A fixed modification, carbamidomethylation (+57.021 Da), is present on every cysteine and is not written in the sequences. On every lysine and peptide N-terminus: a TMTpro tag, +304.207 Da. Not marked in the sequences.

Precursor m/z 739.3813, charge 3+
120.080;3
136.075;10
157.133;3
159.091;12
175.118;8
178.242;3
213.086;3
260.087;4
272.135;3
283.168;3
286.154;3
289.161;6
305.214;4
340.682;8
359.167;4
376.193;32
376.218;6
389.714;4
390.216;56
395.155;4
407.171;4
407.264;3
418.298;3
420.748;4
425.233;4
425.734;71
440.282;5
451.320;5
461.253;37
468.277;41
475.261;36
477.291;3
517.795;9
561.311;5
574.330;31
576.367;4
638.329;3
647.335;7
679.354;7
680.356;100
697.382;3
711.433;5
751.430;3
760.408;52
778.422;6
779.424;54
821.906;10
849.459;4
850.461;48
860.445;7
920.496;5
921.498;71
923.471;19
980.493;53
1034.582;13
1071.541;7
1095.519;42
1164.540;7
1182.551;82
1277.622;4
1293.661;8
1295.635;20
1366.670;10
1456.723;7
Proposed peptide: YPDVAALSDGYWVVSNR - 99%
Modifications: only the fixed ones
Calculated mass: 2215.1234 Da
Precursor neutral mass: 2215.122 Da
Termini: one end was not made by the enzyme
Annotation: 175.118 is y1, 289.161 is y2, 376.193 is y3, 475.261 is y4, 574.330 is y5, 760.408 is y6, 923.471 is y7, 980.493 is y8, 1095.519 is y9, 1182.551 is y10, 1295.635 is y11, 1366.670 is y12, 468.277 is b1, 680.356 is b3, 779.424 is b4, 850.461 is b5, 921.498 is b6, 1034.582 is b7, 1293.661 is b10, 1456.723 is b11, 272.135 is y2-NH3, 359.167 is y3-NH3, 1164.540 is y10-H2O, 1277.622 is y11-H2O, 440.282 is a1, 751.430 is a4, 213.086 is internal PD, 260.087 is internal SDG, 286.154 is internal WV, 407.171 is internal GYW, 136.075 is imm Y, 159.091 is imm W, 305.214 is cleaved tag

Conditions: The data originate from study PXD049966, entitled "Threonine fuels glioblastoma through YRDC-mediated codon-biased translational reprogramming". Origin (species): Homo sapiens. Conditions of this sample: strain: GSC456; material: glioblastoma stem cells; health: glioblastoma; fraction: 04. Protein cleavage by trypsin. Measured on Orbitrap Fusion Lumos (HCD).